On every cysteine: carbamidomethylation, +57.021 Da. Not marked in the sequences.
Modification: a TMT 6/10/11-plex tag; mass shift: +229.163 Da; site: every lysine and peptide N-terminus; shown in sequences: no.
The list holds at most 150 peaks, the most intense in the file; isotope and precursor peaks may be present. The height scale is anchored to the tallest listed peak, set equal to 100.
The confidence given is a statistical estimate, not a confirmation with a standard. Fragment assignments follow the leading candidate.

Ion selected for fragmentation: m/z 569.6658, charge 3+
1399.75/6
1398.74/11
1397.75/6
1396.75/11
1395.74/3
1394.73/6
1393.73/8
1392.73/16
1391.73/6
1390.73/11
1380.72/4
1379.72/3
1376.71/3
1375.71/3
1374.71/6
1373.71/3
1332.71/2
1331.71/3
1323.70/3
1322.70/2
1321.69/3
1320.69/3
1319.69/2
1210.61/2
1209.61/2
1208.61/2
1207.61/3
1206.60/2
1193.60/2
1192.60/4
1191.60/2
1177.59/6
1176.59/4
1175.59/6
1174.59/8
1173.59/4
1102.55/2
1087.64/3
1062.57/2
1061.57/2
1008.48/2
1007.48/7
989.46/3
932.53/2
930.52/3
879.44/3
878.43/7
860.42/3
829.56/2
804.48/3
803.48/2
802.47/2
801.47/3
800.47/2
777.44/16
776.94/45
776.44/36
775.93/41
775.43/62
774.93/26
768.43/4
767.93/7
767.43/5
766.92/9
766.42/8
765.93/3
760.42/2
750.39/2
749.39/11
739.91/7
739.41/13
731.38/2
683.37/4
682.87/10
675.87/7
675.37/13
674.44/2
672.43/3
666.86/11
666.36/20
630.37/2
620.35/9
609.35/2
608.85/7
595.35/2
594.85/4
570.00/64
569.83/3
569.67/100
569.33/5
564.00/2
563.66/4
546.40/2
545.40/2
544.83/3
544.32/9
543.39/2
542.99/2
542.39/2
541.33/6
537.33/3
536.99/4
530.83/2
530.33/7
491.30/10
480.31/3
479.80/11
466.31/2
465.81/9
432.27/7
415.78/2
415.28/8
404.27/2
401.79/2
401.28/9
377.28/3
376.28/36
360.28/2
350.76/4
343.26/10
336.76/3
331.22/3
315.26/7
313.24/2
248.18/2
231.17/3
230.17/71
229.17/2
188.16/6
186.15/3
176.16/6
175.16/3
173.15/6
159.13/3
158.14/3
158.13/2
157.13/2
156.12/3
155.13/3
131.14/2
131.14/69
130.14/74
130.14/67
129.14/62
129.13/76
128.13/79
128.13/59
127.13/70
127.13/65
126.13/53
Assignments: 376.28 (y1), 491.30 (y2), 620.35 (y3), 749.39 (y4), 878.43 (y5), 1007.48 (y6), 682.87 (y7(2+)), 343.26 (b1), 350.76 (b2(2+)), 829.56 (b3), 415.28 (b3(2+)), 479.80 (b4(2+)), 1087.64 (b5), 544.32 (b5(2+)), 608.85 (b6(2+)), 1331.71 (b7), 666.36 (b7(2+)), 731.38 (y4-H2O), 860.42 (y5-H2O), 989.46 (y6-H2O), 315.26 (a1), 563.66 (precursor-H2O(3+)), 569.67 (precursor(3+)), 230.17 (cleaved tag), 126.13 (reporter ion), 127.13 (reporter ion), 127.13 (reporter ion), 128.13 (reporter ion), 128.13 (reporter ion), 129.13 (reporter ion), 129.14 (reporter ion), 130.14 (reporter ion), 130.14 (reporter ion), 131.14 (reporter ion), 131.14 (reporter ion), 231.17 (cleaved tag+i), 377.28 (y1+i), 415.78 (b3(2+)+i), 480.31 (b4(2+)+i), 544.83 (b5(2+)+i), 564.00 (precursor-H2O(3+)+i), 570.00 (precursor(3+)+i), 609.35 (b6(2+)+i), 666.86 (b7(2+)+i), 683.37 (y7(2+)+i), 750.39 (y4+i), 879.44 (y5+i), 1008.48 (y6+i), 1332.71 (b7+i)
Proposed peptides:
1. LKEEEEDK 0.99
PTMs: only the fixed ones | Precursor error: +2.9 ppm | Intensity explained: 64% | Backbone bonds with an ion: 7 of 7 | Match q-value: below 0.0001 | Species: Mus musculus | Precursor neutral mass: 1705.976 Da | Order taken from the database: none

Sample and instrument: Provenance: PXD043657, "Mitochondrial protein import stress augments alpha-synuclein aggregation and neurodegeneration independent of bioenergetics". The biological material was derived from Mus musculus. Experimental condition: material: spinal cord, Triton X-100 insoluble fraction; extract: 0.5% Triton X-100 insoluble fraction. Protease used: trypsin. Acquisition was done on Orbitrap Fusion Lumos.